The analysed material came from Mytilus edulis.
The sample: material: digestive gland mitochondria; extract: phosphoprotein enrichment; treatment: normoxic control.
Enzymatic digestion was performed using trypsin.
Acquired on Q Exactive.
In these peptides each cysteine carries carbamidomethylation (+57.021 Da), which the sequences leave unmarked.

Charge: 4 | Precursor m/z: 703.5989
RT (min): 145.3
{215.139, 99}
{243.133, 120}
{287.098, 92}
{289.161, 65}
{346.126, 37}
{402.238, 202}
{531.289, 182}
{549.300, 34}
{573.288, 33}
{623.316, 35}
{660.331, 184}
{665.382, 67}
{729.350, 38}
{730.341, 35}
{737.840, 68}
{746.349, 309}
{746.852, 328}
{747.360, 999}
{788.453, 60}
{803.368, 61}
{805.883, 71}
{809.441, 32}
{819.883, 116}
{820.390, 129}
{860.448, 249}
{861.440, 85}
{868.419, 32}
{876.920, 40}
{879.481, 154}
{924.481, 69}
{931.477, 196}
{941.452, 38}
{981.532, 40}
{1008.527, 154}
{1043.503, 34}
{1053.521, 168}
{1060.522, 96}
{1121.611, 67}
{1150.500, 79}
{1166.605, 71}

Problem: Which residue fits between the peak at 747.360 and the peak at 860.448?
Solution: Observed 113.088, residue mass 113.084, matched to leucine or isoleucine (L/I).

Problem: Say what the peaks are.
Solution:
289.161 → y2
531.289 → y4
660.331 → y5
747.360 → y6
860.448 → y7
931.477 → y8
1060.522 → y9
868.419 → b7
623.316 → b10++
746.349 → b12++
819.883 → b13++
729.350 → y6-H2O
730.341 → y6-NH3
1043.503 → y9-NH3
737.840 → b12-NH3++
215.139 → internal-LE-CO
243.133 → internal-LE
346.126 → internal-SEE
803.368 → internal-PEHYLY
746.852 → b12++ iso1
820.390 → b13++ iso1

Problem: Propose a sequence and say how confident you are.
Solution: NVKPEHYLYTMDFLEAISEELNR 0.99

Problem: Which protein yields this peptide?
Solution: Isocitrate dehydrogenase [NADP] (MEDL_67662, A0A8S3VHW6), residues 422 to 444.

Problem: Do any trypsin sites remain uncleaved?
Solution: Missed cleavages: none.